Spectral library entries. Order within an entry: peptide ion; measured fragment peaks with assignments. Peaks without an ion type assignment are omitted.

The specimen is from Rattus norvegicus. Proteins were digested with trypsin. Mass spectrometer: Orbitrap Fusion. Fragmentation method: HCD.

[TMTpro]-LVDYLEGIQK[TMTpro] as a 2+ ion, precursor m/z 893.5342
136.076; 0.15 immonium Y
305.214; 0.70 intact tag
390.303; 0.19 a1
418.299; 0.47 b1
451.320; 1.00 y1
517.367; 0.28 b2
579.379; 0.16 y2
632.394; 0.44 b3
749.484; 0.18 y4
767.461; 0.10 a4
795.458; 0.17 b4
878.526; 0.20 y5
908.539; 0.09 b5
1037.583; 0.14 b6
1094.604; 0.13 b7
1207.688; 0.10 b8
Assignment confidence: 99%

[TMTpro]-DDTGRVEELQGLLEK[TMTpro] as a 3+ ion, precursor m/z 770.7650
305.214; 0.32 intact tag
392.247; 0.16 a1
420.241; 0.26 b1
425.223; 0.12 b5^2
451.320; 1.00 y1
507.273; 1.00 a2
535.268; 0.48 b2
580.362; 0.40 y2
603.800; 0.17 b8^2
636.316; 0.08 b3
660.342; 0.10 b9^2
693.446; 0.36 y3
724.371; 0.15 b10^2
752.882; 0.26 b11^2
809.424; 0.24 b12^2
832.411; 0.19 b5-NH3
863.552; 0.20 y5
865.966; 0.08 b13^2
866.467; 0.14 b13^2 isotope
888.513; 0.23 y13^2
889.014; 0.37 y13^2 isotope
930.486; 0.15 b14^2
930.987; 0.19 b14^2 isotope
946.026; 0.10 y14^2
946.527; 0.18 y14^2 isotope
Assignment confidence: 99%

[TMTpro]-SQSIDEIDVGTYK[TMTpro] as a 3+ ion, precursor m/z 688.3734
136.076; 0.07 immonium Y
159.076; 0.08 GT internal
217.082; 0.07 DE-CO internal
229.118; 0.10 ID internal
245.077; 0.31 DE internal
305.214; 0.18 intact tag
316.150; 0.05 SID internal
340.150; 0.07 IDE-H2O internal
358.161; 0.07 IDE internal
377.724; 0.13 y4-H2O^2
392.246; 0.09 b1
451.320; 1.00 y1
520.305; 0.22 b2
589.326; 0.14 b3-H2O
607.337; 0.47 b3
614.383; 0.28 y2
692.426; 0.08 a4
702.411; 0.07 b4-H2O
715.431; 0.12 y3
720.421; 0.27 b4
754.441; 0.15 y4-H2O
772.452; 0.29 y4
835.448; 0.39 b5
936.495; 0.05 a6
964.490; 0.41 b6
986.547; 0.05 y6
1192.602; 0.19 b8
Assignment confidence: 99%